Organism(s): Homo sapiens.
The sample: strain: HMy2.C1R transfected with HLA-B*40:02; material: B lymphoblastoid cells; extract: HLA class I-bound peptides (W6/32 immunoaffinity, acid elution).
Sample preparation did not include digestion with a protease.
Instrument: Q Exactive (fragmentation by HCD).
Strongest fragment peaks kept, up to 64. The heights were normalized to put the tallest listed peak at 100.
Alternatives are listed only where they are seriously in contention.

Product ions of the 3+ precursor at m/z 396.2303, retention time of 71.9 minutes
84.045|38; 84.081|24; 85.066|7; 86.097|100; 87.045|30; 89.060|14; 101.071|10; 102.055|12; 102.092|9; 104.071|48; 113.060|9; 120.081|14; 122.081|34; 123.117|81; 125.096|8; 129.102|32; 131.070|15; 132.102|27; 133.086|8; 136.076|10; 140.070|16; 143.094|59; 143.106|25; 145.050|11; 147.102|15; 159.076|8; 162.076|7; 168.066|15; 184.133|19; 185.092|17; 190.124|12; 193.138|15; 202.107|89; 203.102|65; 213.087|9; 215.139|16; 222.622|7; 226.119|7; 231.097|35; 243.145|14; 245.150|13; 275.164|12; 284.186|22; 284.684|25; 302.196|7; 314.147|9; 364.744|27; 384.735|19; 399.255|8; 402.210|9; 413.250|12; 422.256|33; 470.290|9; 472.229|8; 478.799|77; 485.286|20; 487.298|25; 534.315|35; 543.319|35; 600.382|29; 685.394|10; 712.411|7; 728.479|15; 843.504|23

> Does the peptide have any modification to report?
The answer is no.

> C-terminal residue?
The residue is leucine or isoleucine (L/I).

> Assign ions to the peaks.
86.097 -> L/I immonium; 478.799 -> y(8)++; 203.102 -> a(2); 84.045 -> E-H2O immonium; 534.315 -> y(9)-H2O++; 231.097 -> b(2); 543.319 -> y(9)++; 422.256 -> y(7)++; 600.382 -> y(5); 132.102 -> y(1); 364.744 -> y(6)++; 487.298 -> y(4); 84.081 -> K-NH3 immonium; 843.504 -> y(7); 728.479 -> y(6); 102.055 -> E immonium; 413.250 -> y(7)-H2O++; 101.071 -> Q immonium; 213.087 -> b(2)-H2O

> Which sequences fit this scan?
#1 TELDKIRQAL: firm

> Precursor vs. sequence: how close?
From the calculated m/z, 396.2312, an error of -2.2 ppm follows.

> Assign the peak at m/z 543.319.
Peak m/z 543.319 -> y(9)++: the last 9 residues (ELDKIRQAL), charge 2+.

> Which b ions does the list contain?
b2.